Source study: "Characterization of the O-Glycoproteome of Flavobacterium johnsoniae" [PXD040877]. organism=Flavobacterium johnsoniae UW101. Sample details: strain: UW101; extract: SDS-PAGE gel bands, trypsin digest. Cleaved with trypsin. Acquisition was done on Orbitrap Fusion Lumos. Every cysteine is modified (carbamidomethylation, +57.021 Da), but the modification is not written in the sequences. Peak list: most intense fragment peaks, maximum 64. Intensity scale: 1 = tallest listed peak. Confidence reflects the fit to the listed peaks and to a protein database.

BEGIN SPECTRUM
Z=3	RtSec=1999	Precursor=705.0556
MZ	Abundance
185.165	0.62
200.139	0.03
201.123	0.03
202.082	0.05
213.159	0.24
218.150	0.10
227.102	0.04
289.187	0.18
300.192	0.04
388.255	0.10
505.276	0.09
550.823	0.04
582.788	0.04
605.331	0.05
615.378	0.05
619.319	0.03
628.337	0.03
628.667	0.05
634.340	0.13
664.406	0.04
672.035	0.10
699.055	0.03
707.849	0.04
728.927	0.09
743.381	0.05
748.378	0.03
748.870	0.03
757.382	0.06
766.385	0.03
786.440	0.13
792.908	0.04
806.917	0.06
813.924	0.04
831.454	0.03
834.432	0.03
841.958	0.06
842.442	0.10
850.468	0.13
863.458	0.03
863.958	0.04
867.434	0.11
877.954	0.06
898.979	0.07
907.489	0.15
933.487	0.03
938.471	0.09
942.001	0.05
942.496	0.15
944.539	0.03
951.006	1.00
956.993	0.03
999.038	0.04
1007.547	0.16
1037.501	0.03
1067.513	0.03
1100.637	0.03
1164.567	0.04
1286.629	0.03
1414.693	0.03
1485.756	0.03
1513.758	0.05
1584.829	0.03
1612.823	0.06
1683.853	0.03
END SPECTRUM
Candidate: VLSNQDEVKRLSEQVVAAK
Match confidence: 99%
Formula: C90H157N27O31
Calculated monoisotopic mass: 2112.1539 Da
Error: -4.2 ppm
Intensity explained: 74%
Cleavages seen: 15 of 18
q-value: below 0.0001
From protein: Trigger factor, N-terminal domain protein (Fjoh_1701, A5FJ86)
Protein positions: 394-412
Order taken from the database: V8-K9, S12-E13, A18-K19
Identified fragments: y17 2+ (951.01), a2 (185.17), b2 (213.16), y3 (289.19), y18 2+ (1007.55), y17-NH3 2+ (942.50), y16 2+ (907.49), y15 2+ (850.47), y17 3+ (634.34), y14 2+ (786.44), y4 (388.26), y2 (218.15), y18 3+ (672.04), y13 2+ (728.93), y16-NH3 2+ (898.98), y15-NH3 2+ (841.96), y17-H2O 2+ (942.00), int(SN) (202.08), y6 (615.38), y16 3+ (605.33), y18-NH3 2+ (999.04), b3 (300.19), b15 2+ isotope (863.96), y10 2+ (550.82), y12 2+ (664.41), b14 2+ (813.92), y2-NH3 (201.12), b15 2+ (863.46), y8 (831.45), y2-H2O (200.14), y10 (1100.64), y9 (944.54), precursor-H2O 3+ (699.06)